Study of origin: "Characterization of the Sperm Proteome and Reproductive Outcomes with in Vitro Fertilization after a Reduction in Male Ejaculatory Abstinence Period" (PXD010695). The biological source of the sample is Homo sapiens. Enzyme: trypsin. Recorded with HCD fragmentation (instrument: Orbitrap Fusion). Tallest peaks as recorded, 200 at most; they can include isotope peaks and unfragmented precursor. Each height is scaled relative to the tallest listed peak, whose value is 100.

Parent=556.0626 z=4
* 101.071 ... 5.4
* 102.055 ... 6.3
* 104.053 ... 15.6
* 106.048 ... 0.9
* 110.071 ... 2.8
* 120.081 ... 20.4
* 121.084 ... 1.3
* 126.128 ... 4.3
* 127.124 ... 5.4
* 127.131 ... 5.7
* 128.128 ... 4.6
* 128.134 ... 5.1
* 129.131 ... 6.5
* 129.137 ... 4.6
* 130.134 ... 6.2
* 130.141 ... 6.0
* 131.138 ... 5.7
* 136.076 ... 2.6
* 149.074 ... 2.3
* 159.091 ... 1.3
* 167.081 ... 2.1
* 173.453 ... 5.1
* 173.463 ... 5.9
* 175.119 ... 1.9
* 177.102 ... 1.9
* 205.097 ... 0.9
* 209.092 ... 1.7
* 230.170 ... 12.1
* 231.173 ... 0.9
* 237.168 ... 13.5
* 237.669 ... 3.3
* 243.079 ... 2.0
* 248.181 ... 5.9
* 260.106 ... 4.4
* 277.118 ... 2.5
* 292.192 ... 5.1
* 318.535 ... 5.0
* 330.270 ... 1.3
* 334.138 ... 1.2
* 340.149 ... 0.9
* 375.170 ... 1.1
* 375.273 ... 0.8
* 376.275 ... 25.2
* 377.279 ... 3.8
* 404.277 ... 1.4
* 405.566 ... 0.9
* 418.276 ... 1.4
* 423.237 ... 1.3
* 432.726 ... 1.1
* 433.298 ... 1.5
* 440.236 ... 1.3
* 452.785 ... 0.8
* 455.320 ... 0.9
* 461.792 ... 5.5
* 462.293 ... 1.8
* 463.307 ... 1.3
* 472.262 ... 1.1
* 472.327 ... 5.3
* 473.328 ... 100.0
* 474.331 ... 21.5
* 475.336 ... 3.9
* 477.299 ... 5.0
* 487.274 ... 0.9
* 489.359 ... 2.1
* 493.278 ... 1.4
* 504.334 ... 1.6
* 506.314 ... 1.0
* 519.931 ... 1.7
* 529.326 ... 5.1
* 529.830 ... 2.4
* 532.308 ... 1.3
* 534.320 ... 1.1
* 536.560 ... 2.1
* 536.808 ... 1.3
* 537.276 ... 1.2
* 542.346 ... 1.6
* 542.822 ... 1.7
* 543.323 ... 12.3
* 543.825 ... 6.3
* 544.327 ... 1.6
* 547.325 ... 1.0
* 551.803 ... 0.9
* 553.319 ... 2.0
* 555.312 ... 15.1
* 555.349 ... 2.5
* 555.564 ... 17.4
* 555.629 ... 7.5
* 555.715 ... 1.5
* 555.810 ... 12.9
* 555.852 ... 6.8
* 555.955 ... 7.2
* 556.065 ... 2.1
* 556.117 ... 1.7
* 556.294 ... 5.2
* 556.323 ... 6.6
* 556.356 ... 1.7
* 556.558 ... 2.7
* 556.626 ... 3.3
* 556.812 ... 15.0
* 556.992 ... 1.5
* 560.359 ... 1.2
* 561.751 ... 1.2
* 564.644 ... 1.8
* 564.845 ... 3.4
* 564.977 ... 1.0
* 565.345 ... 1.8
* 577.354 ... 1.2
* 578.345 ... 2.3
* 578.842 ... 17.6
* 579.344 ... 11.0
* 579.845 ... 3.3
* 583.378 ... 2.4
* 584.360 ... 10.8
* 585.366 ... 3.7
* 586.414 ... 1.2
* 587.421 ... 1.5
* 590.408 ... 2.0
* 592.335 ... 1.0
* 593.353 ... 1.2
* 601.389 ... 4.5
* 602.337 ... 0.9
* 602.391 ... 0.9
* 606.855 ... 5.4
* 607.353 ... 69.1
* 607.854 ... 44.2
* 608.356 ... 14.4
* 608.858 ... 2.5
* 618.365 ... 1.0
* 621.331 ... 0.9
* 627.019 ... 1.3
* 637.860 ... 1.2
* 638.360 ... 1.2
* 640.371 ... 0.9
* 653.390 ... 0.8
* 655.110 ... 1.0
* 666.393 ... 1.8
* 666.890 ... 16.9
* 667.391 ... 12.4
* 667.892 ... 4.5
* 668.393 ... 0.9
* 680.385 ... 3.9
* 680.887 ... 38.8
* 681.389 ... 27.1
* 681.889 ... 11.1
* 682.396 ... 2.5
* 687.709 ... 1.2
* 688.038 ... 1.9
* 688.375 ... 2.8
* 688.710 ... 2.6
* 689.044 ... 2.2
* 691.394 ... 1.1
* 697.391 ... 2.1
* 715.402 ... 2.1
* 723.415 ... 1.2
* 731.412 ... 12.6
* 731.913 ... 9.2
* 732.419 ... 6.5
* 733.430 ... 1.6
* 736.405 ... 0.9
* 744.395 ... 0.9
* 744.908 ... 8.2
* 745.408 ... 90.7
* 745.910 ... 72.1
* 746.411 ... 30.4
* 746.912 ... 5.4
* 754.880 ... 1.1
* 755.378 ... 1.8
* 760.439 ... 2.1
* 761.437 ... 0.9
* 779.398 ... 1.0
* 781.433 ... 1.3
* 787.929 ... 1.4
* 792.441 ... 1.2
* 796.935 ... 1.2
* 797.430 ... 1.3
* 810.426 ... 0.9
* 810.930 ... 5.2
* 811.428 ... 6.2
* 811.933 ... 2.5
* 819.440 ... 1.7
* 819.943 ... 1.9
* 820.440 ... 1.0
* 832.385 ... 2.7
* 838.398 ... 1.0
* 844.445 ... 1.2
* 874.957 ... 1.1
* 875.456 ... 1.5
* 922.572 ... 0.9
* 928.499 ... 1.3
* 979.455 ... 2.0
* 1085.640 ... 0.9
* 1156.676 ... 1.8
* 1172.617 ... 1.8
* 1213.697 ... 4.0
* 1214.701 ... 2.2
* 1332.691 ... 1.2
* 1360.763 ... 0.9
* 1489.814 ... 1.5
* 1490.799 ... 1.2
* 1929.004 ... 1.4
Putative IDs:
1. (+229.16)-K(+229.16)TFSYAGFEMQPK(+229.16)	99%
Formula: C95[13C]12H164N19[15N]3O26S; Calculated monoisotopic mass: 2220.2221 Da; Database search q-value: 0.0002; Protein match: T-complex protein 1 subunit eta (CCT7, Q99832); Residues whose order the peaks leave open: K1-F3
Assigned peaks: y1 = 376.28, y2 = 473.33, y2++ = 237.17, y3 = 601.39, b3++ = 418.28, b4 = 922.57, b4++ = 461.79, b5 = 1085.64, b5++ = 543.32, b6 = 1156.68, b6++ = 578.84, b7 = 1213.70, b7++ = 607.35, b8 = 1360.76, b8++ = 680.89, b9 = 1489.81, b9++ = 745.41, b10++ = 810.93, b11++ = 874.96, y2-H2O = 455.32, y3-H2O = 583.38, y3-NH3 = 584.36, y4-NH3 = 715.40, y5-NH3 = 844.45, b4-H2O++ = 452.79, b5-H2O++ = 534.32, b9-H2O++ = 736.41, parent-NH3++++ = 551.80, parent++++ = 556.07, internal GF-CO = 177.10, internal GF = 205.10, internal MQ = 260.11, internal FE = 277.12, internal GFE = 334.14, imm. Q = 101.07, imm. E = 102.06, imm. M = 104.05, imm. F = 120.08, imm. Y = 136.08, cleaved tag = 230.17, tag reporter = 126.13, tag reporter = 127.12, tag reporter = 127.13, tag reporter = 128.13, tag reporter = 128.13, tag reporter = 129.13, tag reporter = 129.14, tag reporter = 130.13, tag reporter = 130.14, tag reporter = 131.14, imm. F 13C = 121.08, cleaved tag 13C = 231.17, y2++ 13C = 237.67, y1 13C = 377.28, b4++ 13C = 462.29, y2 13C = 474.33, y2 13C2 = 475.34, b5++ 13C = 543.83, b5++ 13C2 = 544.33, b6++ 13C = 579.34, b6++ 13C2 = 579.85, y3-NH3 13C = 585.37, y3 13C = 602.39, b7++ 13C = 607.85, b7++ 13C2 = 608.36, b7++ 13C3 = 608.86, b8++ 13C = 681.39, b8++ 13C2 = 681.89, b8++ 13C3 = 682.40, b9++ 13C = 745.91, b9++ 13C2 = 746.41, b9++ 13C3 = 746.91, b10++ 13C = 811.43, b10++ 13C2 = 811.93, b11++ 13C = 875.46, b7 13C = 1214.70